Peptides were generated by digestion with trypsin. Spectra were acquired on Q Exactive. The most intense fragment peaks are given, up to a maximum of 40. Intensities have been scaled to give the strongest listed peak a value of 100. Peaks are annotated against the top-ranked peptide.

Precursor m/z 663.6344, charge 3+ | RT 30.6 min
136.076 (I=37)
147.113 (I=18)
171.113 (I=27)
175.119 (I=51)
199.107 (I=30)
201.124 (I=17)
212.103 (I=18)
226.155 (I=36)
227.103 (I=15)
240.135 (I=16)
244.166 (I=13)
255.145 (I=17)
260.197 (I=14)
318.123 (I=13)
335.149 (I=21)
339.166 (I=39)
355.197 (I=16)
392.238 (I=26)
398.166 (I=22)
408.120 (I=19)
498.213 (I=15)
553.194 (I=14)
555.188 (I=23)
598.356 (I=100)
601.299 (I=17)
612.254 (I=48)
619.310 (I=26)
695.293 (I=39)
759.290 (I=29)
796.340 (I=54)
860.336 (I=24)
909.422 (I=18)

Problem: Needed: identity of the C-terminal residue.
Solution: It is arginine (R).

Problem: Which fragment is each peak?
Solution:
136.076: imm(Y)
171.113: a2+
175.119: y1+
199.107: b2+
318.123: y2-NH3+
335.149: y2+
355.197: PEK internal
398.166: PNAD internal
498.213: y3+
601.299: b5-H2O+
612.254: y4+
619.310: b5+
695.293: y5-CH4SO+
759.290: y5+
796.340: y6-CH4SO+
860.336: y6+
909.422: y7-CH4SO+

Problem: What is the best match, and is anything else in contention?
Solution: TPEKYPNADLTM(ox)NYC(cam)R, near certain, 99%